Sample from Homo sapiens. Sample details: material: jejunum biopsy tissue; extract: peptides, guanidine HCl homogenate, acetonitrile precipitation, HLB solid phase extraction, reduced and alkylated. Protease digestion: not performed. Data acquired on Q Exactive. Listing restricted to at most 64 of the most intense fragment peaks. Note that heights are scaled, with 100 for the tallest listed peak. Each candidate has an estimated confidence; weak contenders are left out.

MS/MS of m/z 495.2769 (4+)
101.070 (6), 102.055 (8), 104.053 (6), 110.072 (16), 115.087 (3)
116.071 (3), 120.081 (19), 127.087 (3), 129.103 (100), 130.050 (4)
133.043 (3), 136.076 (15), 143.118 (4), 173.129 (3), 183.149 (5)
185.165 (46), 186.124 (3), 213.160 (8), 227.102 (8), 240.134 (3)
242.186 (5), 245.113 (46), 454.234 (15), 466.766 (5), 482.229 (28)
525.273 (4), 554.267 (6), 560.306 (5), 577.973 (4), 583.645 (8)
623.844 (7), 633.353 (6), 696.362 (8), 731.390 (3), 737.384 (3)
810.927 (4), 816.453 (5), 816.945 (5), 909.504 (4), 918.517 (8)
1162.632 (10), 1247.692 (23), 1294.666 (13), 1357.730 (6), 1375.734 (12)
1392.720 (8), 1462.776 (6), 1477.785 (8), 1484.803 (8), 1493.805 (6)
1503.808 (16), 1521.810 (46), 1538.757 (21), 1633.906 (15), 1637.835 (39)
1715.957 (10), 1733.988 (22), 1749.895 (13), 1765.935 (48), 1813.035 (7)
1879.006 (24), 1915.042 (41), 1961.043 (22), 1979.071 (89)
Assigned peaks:
  245.113 y2
  1162.632 y10
  696.362 y12^2+
  1538.757 y13
  1637.835 y14
  1765.935 y15
  1879.006 y16
  213.160 b2
  816.453 b7
  1733.988 b15
  130.050 y1-H2O
  227.102 y2-H2O
  1715.957 b15-H2O
  1813.035 b16-H2O
  185.165 a2
  102.055 E immonium
  104.053 M immonium
  120.081 F immonium
Assignment: VIKVFNDMKVRKSSTPE - 90%
Modified residues: none
Molecular formula: C87H148N24O26S
Monoisotopic mass: 1977.0717 Da
Backbone bonds with an ion: 7 of 16
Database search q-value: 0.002
Organism: Homo sapiens
Neutral mass: 1977.078 Da
Order taken from the database: N6-D7, M8-T15, P16-E17